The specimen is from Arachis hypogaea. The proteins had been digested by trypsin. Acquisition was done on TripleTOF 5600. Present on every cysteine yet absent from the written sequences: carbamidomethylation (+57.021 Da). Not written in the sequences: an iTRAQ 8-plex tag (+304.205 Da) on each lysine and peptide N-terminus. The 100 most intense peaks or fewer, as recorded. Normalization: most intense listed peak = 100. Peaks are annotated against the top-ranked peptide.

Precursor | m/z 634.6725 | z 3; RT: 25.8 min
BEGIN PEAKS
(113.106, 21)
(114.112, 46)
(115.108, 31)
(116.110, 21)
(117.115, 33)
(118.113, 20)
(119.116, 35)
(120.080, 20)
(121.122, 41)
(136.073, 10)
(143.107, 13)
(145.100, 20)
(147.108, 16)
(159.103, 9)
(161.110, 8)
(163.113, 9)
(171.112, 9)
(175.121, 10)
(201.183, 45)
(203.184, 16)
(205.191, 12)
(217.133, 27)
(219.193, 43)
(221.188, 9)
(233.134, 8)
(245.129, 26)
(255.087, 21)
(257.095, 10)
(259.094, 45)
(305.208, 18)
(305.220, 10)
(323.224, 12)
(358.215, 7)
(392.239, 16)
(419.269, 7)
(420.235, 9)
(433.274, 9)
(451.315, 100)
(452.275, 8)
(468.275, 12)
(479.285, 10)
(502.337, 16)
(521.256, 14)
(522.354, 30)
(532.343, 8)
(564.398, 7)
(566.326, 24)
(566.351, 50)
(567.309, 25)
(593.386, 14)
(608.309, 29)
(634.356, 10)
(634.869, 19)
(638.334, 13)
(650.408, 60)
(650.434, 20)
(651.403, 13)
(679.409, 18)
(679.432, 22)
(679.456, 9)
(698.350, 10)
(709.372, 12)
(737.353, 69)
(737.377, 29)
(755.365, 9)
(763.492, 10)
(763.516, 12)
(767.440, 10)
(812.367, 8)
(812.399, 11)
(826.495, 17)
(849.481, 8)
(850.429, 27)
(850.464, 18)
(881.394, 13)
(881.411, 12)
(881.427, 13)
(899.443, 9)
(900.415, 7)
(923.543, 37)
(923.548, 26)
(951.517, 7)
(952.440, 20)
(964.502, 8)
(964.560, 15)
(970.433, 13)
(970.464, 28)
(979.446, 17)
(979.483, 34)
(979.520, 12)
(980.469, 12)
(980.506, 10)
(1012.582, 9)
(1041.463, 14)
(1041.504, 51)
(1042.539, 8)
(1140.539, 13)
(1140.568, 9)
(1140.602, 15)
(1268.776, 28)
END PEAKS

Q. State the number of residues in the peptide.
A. Its length is 11 residues.

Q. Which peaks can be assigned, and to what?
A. reporter ion (113.106), reporter ion (114.112), reporter ion (115.108), reporter ion (116.110), reporter ion (117.115), reporter ion (118.113), reporter ion (119.116), reporter ion (121.122), b1 (392.239), y1 (451.315), b2 (479.285), y2 (566.351), b3 (608.309), y3 (679.432), b4 (737.353), y4 (826.495), b5 (850.429), y5 (923.548), p 2+ (951.517), b6 (979.483)

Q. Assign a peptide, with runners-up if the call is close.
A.
1. SSEELEPFLDK [0.99]
Likely co-fragmented peptide: FDMGGSAAVLGAAK [z=3] - y2 (522.354), b2 (567.309), y3 (593.386), y4 (650.408), b3 (698.350), b4 (755.365), y5 (763.492), b9 (1140.568)